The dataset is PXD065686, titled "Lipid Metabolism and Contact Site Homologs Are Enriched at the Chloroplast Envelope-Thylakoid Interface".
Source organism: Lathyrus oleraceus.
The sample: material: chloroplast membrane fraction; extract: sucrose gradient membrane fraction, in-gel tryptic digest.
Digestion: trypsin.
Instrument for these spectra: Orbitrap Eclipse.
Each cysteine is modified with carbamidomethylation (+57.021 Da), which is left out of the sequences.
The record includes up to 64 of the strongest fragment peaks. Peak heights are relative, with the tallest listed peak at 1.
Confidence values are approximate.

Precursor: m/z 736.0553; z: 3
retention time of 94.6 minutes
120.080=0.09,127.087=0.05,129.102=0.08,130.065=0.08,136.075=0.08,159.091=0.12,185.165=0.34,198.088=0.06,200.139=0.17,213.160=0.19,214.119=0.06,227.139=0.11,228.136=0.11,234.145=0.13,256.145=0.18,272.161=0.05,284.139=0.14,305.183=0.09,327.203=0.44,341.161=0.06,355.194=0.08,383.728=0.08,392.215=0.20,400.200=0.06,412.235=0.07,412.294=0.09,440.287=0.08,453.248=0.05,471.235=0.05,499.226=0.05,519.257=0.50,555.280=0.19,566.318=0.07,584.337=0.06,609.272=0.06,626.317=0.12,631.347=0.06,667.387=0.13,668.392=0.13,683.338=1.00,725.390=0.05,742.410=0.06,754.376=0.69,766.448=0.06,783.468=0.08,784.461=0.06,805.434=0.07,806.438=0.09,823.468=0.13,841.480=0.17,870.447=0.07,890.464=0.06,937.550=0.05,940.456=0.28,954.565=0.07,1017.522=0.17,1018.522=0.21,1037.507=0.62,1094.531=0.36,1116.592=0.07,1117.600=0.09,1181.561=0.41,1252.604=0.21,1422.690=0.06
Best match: IVNIGSVTGLASGPWAGAYSASK
Confidence in the match: almost certain
PTMs: none
Molecular formula: C99H156N26O31
Matched intensity: 76%
Bond coverage: 18 of 22
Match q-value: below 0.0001
Protein's organism: Pisum sativum
Neutral mass: 2205.144 Da
Fragment matches: y7+ = 683.34 | y8+ = 754.38 | y10+ = 1037.51 | y10++ = 519.26 | b3+ = 327.20 | y12+ = 1181.56 | y11+ = 1094.53 | a2+ = 185.17 | y9+ = 940.46 | y13+ = 1252.60 | y4+ = 392.22 | b2+ = 213.16 | y5+ = 555.28 | int. PW-CO = 256.15 | int. NI-CO = 200.14 | b9+ = 841.48 | int. PW = 284.14 | y2+ = 234.15 | b9-H2O+ = 823.47 | y6+ = 626.32 | imm(W) = 159.09 | int. NI = 228.14 | y3+ = 305.18 | a4+ = 412.29 | imm(Y) = 136.08 | y1-H2O+ = 129.10 | b4+ = 440.29 | b10+ = 954.57 | b8+ = 784.46 | int. GPW = 341.16 | b6+ = 584.34 | b8-H2O+ = 766.45 | int. VN = 214.12 | int. TGL = 272.16